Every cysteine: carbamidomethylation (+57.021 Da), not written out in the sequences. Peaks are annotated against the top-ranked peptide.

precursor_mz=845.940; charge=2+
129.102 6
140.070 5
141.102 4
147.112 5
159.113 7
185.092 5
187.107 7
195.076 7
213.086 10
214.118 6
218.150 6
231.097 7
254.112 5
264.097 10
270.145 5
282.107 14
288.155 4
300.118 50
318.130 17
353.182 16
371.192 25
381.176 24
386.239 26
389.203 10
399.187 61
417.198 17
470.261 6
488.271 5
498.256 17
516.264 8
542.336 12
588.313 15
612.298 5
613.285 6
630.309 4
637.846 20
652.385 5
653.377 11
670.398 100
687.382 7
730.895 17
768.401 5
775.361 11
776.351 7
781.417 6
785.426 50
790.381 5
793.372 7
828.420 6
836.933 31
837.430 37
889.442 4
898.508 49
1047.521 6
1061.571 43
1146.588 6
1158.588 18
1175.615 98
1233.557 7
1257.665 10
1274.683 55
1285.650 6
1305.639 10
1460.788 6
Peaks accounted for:
ion	m/z
y1	147.112
y2	218.150
y4	386.239
y5	542.336
y6	670.398
y7	785.426
y8	898.508
y9	1061.571
y10	1175.615
y10++	588.313
y11	1274.683
y11++	637.846
y12++	687.382
y13	1460.788
y13++	730.895
y14++	781.417
b2	231.097
b3	318.130
b4	417.198
b5	516.264
b6	630.309
b7	793.372
b11	1305.639
y1-H2O	129.102
y6-NH3	653.377
y7-NH3	768.401
y10-NH3	1158.588
y11-NH3	1257.665
b2-H2O	213.086
b3-H2O	300.118
b4-H2O	399.187
b5-H2O	498.256
b6-H2O	612.298
b6-NH3	613.285
b7-H2O	775.361
b7-NH3	776.351
a4	389.203
a5	488.271
precursor-H2O++	836.933
precursor-NH3++	837.430
internal SV-CO	159.113
internal SV	187.107
internal VN	214.118
internal TSV-H2O	270.145
internal TSV	288.155
ID: ETSVVNYIDQRPAAK - 0.99
Chemical formula: C73H119N21O25 | Calculated monoisotopic mass: 1689.8686 Da | Source protein: Proton-activated chloride channel (PACC1, Q9H813) | Residues: 261-275 | Protein's organism: Homo sapiens

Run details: This sample is of Homo sapiens origin. For these spectra the fragmentation method was HCD.